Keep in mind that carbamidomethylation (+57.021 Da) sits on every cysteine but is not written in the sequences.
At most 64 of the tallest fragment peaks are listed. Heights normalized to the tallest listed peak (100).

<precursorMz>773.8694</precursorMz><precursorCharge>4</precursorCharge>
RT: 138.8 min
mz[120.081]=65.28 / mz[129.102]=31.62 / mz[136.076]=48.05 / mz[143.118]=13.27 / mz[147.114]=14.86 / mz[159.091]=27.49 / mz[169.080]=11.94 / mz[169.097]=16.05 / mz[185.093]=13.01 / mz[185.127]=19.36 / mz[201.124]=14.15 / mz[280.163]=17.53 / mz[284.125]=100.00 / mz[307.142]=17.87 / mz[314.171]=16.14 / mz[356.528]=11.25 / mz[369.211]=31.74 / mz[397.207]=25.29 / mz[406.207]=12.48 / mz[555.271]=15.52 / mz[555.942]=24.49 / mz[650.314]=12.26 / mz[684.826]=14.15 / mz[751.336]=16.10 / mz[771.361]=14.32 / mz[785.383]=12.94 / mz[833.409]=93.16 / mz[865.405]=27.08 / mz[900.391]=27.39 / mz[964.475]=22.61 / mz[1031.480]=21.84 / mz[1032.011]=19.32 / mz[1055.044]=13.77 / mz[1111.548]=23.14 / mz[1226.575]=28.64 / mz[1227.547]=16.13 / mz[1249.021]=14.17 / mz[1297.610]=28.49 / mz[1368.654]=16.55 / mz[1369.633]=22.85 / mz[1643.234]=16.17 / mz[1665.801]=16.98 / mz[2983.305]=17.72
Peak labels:
147.114 y1
307.142 y2
406.207 y3
865.405 y7
964.475 y8
1111.548 y9
1226.575 y10
1297.610 y11
1368.654 y12
684.826 y12++
1665.801 y15
833.409 y15++
555.942 y15+++
185.127 b2
314.171 b3
771.361 b7
900.391 b8
129.102 y1-H2O
1031.480 precursor+++
169.097 int. PA
185.093 int. PS
201.124 int. SL
284.125 int. PAD
369.211 int. PSLA
397.207 int. PADL
120.081 imm F
Best candidate: IAEVENDEMPADLPSLAADFVESKDVCK
Chance of being right: 0.99
Modified residues: only the fixed ones
Calculated monoisotopic mass: 3091.4366 Da
Mass error: +3.8 ppm
Share of listed intensity explained: 71%
Bond coverage: 14 of 27
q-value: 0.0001
Termini: one end was not made by the enzyme

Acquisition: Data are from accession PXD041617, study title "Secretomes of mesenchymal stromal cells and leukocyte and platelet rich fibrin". Taxonomy: Homo sapiens. Recorded for this sample: material: L-PRF conditioned medium; extract: conditioned medium, 3 kDa ultrafiltration. Protein cleavage by trypsin. The mass spectrometer used was LTQ Orbitrap Elite, with HCD as the fragmentation method.